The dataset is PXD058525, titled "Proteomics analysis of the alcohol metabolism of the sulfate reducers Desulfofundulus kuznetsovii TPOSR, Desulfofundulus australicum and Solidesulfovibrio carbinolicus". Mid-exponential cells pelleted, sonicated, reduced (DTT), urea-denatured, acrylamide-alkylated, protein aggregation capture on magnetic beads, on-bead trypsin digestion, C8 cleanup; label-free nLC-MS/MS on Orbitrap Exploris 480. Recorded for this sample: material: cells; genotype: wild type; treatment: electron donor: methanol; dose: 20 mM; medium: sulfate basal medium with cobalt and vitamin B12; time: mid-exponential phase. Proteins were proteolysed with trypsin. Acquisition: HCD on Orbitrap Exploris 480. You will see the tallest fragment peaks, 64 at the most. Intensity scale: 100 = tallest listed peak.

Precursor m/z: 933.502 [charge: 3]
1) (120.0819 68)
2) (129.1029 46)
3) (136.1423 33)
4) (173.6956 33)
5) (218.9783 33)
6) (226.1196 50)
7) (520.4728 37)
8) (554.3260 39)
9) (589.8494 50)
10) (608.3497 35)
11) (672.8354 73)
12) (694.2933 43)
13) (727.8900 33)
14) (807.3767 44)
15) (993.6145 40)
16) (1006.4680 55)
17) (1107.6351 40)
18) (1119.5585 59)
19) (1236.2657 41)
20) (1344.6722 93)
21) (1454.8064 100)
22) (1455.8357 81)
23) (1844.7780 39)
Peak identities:
- y6, 694.2933
- y7 +L, 807.3767
- y9 +QA, 1006.4680
- y10 +I, 1119.5585
- y12 +PQ, 1344.6722
- y12++, 672.8354
- b9, 993.6145
- b10 +N, 1107.6351
- b10++, 554.3260
- b11++ +A, 589.8494
- b13 +FE, 1454.8064
- b13++, 727.8900
- int. PQ, 226.1196
- imm. F, 120.0819
First choice: SLRPLIEAINAFEPQIQALSDDAMR
Match confidence: fairly high
Not ruled out: nothing close
Modifications: none; Elemental formula: C122H200N34O39S; Calculated monoisotopic mass: 2797.4433 Da; Cleavages seen: 8 of 24; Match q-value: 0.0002; Protein match: Protein translocase subunit SecA (secA, A0A4P6HRF0); Observed mass: 2797.484 Da; Residues whose order the peaks leave open: S1-I9, F12-E13, P14-Q15, Q17-A18, S20-R25